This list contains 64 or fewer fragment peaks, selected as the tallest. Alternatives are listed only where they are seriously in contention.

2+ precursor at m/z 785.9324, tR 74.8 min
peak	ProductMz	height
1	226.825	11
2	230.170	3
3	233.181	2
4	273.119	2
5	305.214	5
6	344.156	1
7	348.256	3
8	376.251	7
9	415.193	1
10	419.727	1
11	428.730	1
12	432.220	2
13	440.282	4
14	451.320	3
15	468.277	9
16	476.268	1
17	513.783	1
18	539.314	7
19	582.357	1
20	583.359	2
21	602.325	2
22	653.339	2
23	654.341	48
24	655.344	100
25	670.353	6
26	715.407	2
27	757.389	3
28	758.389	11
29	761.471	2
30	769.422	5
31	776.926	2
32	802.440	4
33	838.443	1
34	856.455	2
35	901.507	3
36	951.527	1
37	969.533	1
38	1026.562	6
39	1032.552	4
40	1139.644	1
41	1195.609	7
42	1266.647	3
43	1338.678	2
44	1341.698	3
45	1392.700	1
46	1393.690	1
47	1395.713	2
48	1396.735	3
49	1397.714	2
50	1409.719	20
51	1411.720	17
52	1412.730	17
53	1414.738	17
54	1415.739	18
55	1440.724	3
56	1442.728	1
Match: (+304.21)-AYMVSLGIAADR
Conf.: almost certain
PTMs: a TMTpro tag on the N-terminus
Formula: C63[13C]7H116N16[15N]2O20S
Mass error: -0.4 ppm
Intensity explained: 21%
Protein match: Peptidoglycan-associated lipoprotein (pal, Q6MQ51)
Protein's organism: Bdellovibrio bacteriovorus
Neutral mass: 1569.850 Da
Residues the ladder does not order: A9-D11
Labelled peaks:
y2-NH3 273.119
tag ion 305.214
y3-NH3 344.156
a1 348.256
b1 376.251
y4-NH3 415.193
y4 432.220
b2 539.314
y6 602.325
b3 670.353
y7 715.407
b4 769.422
prec-H2O^2+ 776.926
y8 802.440
b5-H2O 838.443
b5 856.455
y9 901.507
b6-H2O 951.527
b6 969.533
b7 1026.562
y10 1032.552
b8 1139.644
y11 1195.609
b11 1396.735

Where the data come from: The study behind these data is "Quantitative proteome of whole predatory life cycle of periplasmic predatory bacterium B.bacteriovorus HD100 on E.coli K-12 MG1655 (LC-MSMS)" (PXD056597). The analysed material came from Bdellovibrio bacteriovorus HD100. Recorded for this sample: strain: HD100 and K-12 MG1655; material: cell pellet; genotype: wild type; medium: Ca/HEPES buffer. Proteins were cut into peptides with trypsin. Data acquired on Orbitrap Fusion Lumos.